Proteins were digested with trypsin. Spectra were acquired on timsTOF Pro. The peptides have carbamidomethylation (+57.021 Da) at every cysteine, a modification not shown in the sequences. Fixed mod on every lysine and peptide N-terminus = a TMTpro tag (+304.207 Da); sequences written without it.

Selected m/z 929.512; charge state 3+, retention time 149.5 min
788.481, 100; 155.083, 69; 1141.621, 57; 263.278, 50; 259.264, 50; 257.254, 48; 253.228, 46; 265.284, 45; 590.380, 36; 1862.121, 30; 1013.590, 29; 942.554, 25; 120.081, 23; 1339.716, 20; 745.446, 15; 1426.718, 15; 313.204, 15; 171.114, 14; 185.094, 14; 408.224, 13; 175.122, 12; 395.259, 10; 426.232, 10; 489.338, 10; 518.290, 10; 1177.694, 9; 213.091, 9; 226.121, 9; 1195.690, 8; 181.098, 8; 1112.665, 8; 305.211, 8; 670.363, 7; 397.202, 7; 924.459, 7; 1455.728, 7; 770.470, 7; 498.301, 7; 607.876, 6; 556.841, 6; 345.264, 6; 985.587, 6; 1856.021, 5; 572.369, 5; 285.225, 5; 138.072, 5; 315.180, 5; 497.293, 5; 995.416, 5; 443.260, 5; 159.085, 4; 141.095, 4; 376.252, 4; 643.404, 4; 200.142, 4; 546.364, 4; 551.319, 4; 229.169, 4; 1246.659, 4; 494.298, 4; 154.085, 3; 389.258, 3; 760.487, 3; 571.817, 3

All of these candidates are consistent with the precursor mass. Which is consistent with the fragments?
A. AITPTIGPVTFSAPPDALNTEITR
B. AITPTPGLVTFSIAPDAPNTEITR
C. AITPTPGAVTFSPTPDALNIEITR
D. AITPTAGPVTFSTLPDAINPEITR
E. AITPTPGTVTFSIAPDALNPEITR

The answer is C. b and y ions that find a matching peak: 7 for A, 8 for B, 13 for C, 11 for D and 8 for E.

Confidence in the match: 0.99
Annotated peaks:
mz,ion
120.081,immonium F
175.122,y1+
305.211,whole tag
376.252,b1+
389.258,y3+
426.232,internal PGAVT
489.338,b2+
518.290,y4+
572.369,b3-H2O+
590.380,b3+
670.363,y12++
760.487,a5+
770.470,b5-H2O+
788.481,b5+
942.554,b7+
1013.590,b8+
1112.665,b9+
1141.621,y10+
1195.690,b10-H2O+
1339.716,y12+